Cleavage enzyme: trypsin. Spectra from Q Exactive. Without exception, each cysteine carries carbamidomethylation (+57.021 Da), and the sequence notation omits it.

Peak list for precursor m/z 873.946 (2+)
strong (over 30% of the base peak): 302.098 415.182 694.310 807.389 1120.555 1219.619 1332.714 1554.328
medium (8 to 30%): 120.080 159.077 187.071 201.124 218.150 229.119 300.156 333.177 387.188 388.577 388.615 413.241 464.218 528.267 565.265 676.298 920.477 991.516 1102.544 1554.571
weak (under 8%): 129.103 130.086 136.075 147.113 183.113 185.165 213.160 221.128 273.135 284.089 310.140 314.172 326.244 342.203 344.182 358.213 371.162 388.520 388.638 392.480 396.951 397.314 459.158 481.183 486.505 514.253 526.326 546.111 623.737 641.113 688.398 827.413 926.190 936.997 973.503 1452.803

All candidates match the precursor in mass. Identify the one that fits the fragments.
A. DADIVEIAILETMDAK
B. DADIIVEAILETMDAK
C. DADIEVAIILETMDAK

Candidate B.

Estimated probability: 0.99
Assigned peaks: 129.103 = y1-H2O+, 130.086 = y1-NH3+, 147.113 = y1+, 159.077 = a2+, 185.165 = IV-CO internal, 187.071 = b2+, 201.124 = y2-NH3+, 213.160 = IV internal, 218.150 = y2+, 229.119 = DI internal, 284.089 = b3-H2O+, 300.156 = ADI internal, 302.098 = b3+, 314.172 = EAI internal, 326.244 = IIV internal, 333.177 = y3+, 342.203 = DII internal, 344.182 = LET internal, 387.188 = a4+, 413.241 = ADII internal, 415.182 = b4+, 464.218 = y4+, 528.267 = b5+, 565.265 = y5+, 676.298 = y6-H2O+, 694.310 = y6+, 807.389 = y7+, 827.413 = b8+, 920.477 = y8+, 973.503 = y9-H2O+, 991.516 = y9+, 1102.544 = y10-H2O+, 1120.555 = y10+, 1219.619 = y11+, 1332.714 = y12+